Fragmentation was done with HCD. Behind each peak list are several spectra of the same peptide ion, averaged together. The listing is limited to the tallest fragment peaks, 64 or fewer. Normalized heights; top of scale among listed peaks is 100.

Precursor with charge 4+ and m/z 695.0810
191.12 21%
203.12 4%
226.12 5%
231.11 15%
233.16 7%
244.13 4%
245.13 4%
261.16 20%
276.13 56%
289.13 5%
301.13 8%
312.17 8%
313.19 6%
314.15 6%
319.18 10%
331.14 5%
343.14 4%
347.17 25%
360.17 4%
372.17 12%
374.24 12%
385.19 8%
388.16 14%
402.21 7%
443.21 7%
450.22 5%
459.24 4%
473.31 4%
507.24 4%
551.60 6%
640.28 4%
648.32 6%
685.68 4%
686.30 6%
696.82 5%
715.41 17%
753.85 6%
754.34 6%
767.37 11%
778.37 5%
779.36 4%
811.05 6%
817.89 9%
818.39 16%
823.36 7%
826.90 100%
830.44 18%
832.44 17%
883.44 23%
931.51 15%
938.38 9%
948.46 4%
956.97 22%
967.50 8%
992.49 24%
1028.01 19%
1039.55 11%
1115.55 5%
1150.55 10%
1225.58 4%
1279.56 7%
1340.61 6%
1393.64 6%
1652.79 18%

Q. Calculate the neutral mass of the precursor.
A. 2776.295 Da. Working: subtract the proton mass 1.00728 from the m/z, then multiply by 4.

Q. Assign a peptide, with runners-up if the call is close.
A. GAFAMGGMAAFIPSKDEEHN(+0.98)NQVLNK [good, 95%]

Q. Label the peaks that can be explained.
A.
y14++ 826.90
b3 276.13
b4 347.17
y17++ 992.49
y15++ 883.44
y16++ 956.97
y2 261.16
y18++ 1028.01
y14 1652.79
y7 830.44
y6 715.41
y14-NH3++ 818.39
y3 374.24
y21+++ 767.37
a4 319.18
y21++ 1150.55
y14-H2O++ 817.89
y8 967.50
y22+++ 811.05
y11 1340.61
y14+++ 551.60
int PSKDEE 686.30
int PSK 313.19
y13++ 778.37
int GMAA 331.14
y16-NH3++ 948.46
y2-NH3 244.13
y10 1225.58
y18+++ 685.68
y4 473.31

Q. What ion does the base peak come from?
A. Peak m/z 826.90 -> y14++: the last 14 residues (PSKDEEHNNQVLNK), charge 2+.

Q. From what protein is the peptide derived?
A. Malate synthase A (aceB, P08997), residues 323 to 348.

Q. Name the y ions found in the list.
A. y2, y3, y4, y6, y7, y8, y10, y11, y13, y14, y15, y16, y17, y18, y21 and y22.

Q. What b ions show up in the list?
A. b3 and b4.